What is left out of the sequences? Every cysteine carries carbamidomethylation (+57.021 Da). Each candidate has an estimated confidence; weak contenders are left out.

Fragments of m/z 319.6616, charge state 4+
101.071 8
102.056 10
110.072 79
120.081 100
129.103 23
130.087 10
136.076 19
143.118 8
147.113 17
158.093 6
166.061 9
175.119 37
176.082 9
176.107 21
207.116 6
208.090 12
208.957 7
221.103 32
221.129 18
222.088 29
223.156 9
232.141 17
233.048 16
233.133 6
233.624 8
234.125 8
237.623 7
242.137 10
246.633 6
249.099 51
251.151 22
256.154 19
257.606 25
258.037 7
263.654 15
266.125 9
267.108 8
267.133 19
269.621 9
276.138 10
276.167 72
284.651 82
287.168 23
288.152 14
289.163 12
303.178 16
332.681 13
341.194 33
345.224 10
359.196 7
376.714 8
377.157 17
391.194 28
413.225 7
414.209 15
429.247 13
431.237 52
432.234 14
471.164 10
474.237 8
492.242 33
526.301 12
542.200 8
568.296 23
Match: EHQEALHQQR
ID confidence: 99%
Other contenders: none
Modified residues: none | Molecular formula: C52H82N20O18 | Theoretical neutral mass: 1274.6116 Da | Precursor mass error: +4.5 ppm | Source protein: Golgi integral membrane protein 4 (GOLIM4, O00461) | Protein positions: 429-438 | Species: Homo sapiens | Stretches of unproven order: E1-H2, Q3-E4
Assigned peaks: 101.071 = imm. Q | 102.056 = a1 | 110.072 = imm. H | 158.093 = y1-NH3 | 175.119 = y1 | 249.099 = b2-H2O | 267.108 = b2 | 276.138 = y4-NH3++ | 284.651 = y4++ | 303.178 = y2 | 332.681 = y5-NH3++ | 341.194 = y5++ | 376.714 = y6++ | 377.157 = b3-H2O | 413.225 = y3-H2O | 414.209 = y3-NH3 | 431.237 = y3 | 568.296 = y4

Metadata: The sample derives from Homo sapiens. Experimental condition: material: colorectal tissue, microdissected cells (FFPE); clinical group: adenoma. The sample was digested using trypsin. The method of fragmentation was HCD.